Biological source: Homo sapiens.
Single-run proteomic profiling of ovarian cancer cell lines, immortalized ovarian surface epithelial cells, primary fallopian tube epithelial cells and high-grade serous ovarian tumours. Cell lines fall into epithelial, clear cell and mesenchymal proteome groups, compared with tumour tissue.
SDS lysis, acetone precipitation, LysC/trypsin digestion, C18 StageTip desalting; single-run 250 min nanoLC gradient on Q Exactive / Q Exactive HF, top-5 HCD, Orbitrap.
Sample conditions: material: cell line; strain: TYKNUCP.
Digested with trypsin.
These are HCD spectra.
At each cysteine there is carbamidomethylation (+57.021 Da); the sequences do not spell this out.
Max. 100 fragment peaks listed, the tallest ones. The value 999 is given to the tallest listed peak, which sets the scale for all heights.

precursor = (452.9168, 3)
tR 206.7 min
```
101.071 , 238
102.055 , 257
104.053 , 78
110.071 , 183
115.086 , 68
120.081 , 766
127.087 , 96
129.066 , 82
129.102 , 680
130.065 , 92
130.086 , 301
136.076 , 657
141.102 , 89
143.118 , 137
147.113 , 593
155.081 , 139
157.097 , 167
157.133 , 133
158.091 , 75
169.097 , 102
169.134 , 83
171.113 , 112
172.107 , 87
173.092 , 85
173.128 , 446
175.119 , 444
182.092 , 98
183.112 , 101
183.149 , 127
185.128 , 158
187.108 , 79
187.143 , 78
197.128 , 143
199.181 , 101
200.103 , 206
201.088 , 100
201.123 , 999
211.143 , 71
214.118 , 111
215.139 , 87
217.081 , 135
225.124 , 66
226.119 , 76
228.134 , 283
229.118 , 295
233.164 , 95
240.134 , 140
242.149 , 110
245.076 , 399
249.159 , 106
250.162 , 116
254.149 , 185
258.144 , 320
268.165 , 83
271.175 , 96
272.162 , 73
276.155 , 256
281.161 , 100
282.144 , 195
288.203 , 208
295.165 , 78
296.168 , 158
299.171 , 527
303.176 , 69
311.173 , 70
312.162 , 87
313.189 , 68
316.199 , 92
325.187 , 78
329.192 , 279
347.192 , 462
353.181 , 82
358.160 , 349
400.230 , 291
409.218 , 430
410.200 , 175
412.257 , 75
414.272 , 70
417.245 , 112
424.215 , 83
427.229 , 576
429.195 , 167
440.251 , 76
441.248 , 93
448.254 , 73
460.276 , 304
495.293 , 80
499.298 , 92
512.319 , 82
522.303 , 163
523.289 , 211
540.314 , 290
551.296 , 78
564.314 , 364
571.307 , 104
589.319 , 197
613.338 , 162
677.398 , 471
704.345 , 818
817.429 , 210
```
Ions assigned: 147.113 = y1 +K, 276.155 = y2 +E, 347.192 = y3 +A, 460.276 = y4 +L, 589.319 = y5 +E, 295.165 = y5++, 704.345 = y6 +D, 817.429 = y7 +L, 409.218 = y7++, 200.103 = b2 +QA, 299.171 = b3 +V, 427.229 = b4 +Q, 540.314 = b5 +I, 129.102 = y1-H2O, 130.086 = y1-NH3, 258.144 = y2-H2O, 571.307 = y5-H2O, 182.092 = b2-H2O, 281.161 = b3-H2O, 282.144 = b3-NH3, 410.200 = b4-NH3, 522.303 = b5-H2O, 523.289 = b5-NH3, 101.071 = a1, 172.107 = a2, 271.175 = a3, 512.319 = a5, 358.160 = internal LDE, 412.257 = internal AVQI, 429.195 = internal DELA, 102.055 = immonium E
Candidates, best first:
1. QAVQILDELAEK | 99%
Chemical formula: C59H101N15O21
Precursor mass error: -0.8 ppm
Cleavages seen: 10 of 11
Neutral mass: 1355.729 Da
Order taken from the database: Q1-A2